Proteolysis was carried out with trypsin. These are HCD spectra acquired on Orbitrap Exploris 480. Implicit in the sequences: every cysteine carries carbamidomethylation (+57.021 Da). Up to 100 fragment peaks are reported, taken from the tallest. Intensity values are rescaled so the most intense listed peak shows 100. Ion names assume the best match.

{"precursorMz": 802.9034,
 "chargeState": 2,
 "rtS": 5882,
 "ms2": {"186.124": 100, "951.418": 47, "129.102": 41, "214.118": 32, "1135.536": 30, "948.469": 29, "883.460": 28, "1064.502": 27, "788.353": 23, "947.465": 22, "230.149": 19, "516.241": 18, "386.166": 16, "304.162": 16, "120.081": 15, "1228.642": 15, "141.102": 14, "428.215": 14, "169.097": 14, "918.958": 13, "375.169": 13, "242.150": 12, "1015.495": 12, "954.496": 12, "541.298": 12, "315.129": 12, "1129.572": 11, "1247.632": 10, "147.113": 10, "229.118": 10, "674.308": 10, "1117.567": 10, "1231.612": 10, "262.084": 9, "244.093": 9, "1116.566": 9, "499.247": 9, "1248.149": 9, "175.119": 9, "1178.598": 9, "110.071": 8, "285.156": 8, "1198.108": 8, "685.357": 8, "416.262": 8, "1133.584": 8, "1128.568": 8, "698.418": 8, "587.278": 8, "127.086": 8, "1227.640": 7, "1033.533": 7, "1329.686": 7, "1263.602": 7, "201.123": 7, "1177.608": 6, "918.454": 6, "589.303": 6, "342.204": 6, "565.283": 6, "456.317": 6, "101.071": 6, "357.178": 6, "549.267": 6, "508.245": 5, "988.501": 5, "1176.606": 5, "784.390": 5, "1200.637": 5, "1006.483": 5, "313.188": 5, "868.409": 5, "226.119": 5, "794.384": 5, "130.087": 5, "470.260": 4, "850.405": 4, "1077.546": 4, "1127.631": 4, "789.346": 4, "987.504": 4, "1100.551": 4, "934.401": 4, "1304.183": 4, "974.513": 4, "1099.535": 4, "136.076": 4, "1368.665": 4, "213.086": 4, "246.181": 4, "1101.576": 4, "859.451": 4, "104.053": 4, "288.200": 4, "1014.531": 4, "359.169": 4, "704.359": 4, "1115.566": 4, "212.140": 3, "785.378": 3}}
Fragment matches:
- y8, 951.418
- y10, 1135.536
- y9, 1064.502
- y7, 788.353
- y4, 516.241
- y7-NH3²⁺, 386.166
- y2, 304.162
- int. DLQA, 428.215
- b5, 541.298
- b2, 229.118
- y6, 674.308
- y1, 175.119
- y5, 587.278
- y11, 1263.602
- a2, 201.123
- b3, 342.204
- Imm-Q, 101.071
- int. DLQ, 357.178
- int. LQA, 313.188
- p-NH3²⁺, 794.384
- b4, 470.260
- Imm-Y, 136.076
Match: LDLQALYNSAPDER 99%
Chemical formula: C69H109N19O25
Theoretical neutral mass: 1603.7842 Da
Mass error: +5.0 ppm
Intensity explained: 27%
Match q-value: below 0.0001
Neutral mass: 1603.792 Da
Residues whose order the peaks leave open: L1-D2, P11-D12
Another precursor seems to contribute: NVAGDAAIVESITKPGAEIHNYAPTPGDIQR/4 at m/z 801.91, with b2 214.118, b3 285.156, y3 416.262, y8 883.460, y9 954.496, y10 1117.567, y11 1231.612, y12 1368.665